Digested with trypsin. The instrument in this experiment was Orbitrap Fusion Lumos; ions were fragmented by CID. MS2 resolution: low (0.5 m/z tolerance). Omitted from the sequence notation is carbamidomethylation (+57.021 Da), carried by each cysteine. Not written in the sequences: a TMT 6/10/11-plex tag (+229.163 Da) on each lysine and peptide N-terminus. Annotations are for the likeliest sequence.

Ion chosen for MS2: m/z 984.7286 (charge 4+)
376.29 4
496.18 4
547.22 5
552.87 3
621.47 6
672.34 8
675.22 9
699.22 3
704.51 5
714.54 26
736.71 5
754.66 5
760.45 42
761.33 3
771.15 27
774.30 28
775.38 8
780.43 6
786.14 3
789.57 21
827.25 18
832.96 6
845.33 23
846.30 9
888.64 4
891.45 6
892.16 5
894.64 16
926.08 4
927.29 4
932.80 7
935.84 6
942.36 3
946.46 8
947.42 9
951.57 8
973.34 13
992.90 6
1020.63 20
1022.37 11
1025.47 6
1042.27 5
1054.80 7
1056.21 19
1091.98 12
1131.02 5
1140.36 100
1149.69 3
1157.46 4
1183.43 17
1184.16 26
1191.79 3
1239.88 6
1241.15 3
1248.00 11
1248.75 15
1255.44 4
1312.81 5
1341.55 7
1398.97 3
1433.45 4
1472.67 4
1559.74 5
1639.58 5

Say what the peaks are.
y1+ (376.29), y4++ (496.18), y5++ (552.87), y6++ (621.47), y8++ (714.54), y9++ (771.15), y11++ (891.45), y13++ (1020.63), y14++ (1056.21), y15++ (1091.98), y16+++ (760.45), y17++ (1183.43), y17+++ (789.57), y18++ (1248.00), y19++ (1312.81), y20+++ (894.64), b3+ (547.22), b4+ (675.22), b5+ (774.30), b6+ (845.33), b7+ (973.34), b8+ (1140.36), b9+ (1255.44), y24-H3PO4+++ (1022.37), b9-H3PO4+ (1157.46), b13-H2O+ (1639.58), b6-H2O+ or y10++ (827.25), b5+ iso1 (775.38), b6+ iso1 (846.30)

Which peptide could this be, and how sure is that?
DSDQVAQS[Phospho]DGEESPAAEEQLLGEHIKEEK [95%]

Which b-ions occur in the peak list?
b3, b4, b5, b6, b7, b8 and b9.

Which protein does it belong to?
Protein transport protein Sec31A (SEC31A, O94979), residues 520 to 548.

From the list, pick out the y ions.
y1, y4, y5, y6, y8, y9, y11, y13, y14, y15, y16, y17, y18, y19 and y20.

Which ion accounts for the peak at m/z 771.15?
The peak at m/z 771.15 is y9++: the last 9 residues (LGEHIKEEK), charge 2+.